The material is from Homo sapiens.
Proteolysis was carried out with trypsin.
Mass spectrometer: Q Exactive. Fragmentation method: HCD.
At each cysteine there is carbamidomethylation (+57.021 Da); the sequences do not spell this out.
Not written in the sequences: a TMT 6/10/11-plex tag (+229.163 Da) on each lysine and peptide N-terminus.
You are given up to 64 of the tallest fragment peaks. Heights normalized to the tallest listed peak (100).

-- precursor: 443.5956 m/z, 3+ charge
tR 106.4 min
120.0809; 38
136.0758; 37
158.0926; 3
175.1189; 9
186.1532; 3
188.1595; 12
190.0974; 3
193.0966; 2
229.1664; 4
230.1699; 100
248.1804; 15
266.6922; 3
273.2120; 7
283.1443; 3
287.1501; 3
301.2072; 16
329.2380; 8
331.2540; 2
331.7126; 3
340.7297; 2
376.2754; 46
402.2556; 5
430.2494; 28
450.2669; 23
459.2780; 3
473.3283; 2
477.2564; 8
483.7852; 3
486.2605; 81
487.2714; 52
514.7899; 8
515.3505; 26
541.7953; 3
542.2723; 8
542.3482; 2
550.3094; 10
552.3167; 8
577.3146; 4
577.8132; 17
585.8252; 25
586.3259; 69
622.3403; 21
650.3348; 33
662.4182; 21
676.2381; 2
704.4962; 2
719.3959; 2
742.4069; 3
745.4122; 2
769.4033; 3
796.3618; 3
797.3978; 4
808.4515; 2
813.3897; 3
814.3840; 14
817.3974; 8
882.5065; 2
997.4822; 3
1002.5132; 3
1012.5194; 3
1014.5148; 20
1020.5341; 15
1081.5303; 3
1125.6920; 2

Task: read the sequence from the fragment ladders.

At charge 3+, a precursor m/z of 443.5956 gives a neutral mass of 1327.765 Da.

Reading the b ions from the N-terminus, with a proton (1.007) as the start:
b1 301.2072: +300.1999 = A with the terminal +229.16
b2 430.2494: +129.0422 = E
b3 487.2714: +57.0220 = G
b4 650.3348: +163.0634 = Y
b5 797.3978: +147.0630 = F
From the end of the b ladder to the whole peptide (MH+, less water): 513.36 = a gap that may be K(+229.16) + R (this step gives no order)

From these steps alone: AEGYF[gap 513.36].

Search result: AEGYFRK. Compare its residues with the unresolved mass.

RK[+229.1629] weighs 513.359, for the gap of 513.36.
Whole peptide: calculated 1327.765 Da, measured 1327.765.

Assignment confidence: 99%
Assigned peaks:
imm(F) 120.08
imm(Y) 136.08
whole tag 230.17
y2^2 266.69
a1 273.21
b1 301.21
y3-NH3^2 331.71
y1 376.28
a2 402.26
b2 430.25
y5^2 450.27
a3 459.28
b6^2 477.26
b3 487.27
y6^2 514.79
y2-NH3 515.35
a4 622.34
b4 650.33
y3-NH3 662.42
a5 769.40
b5 797.40
y5-NH3 882.51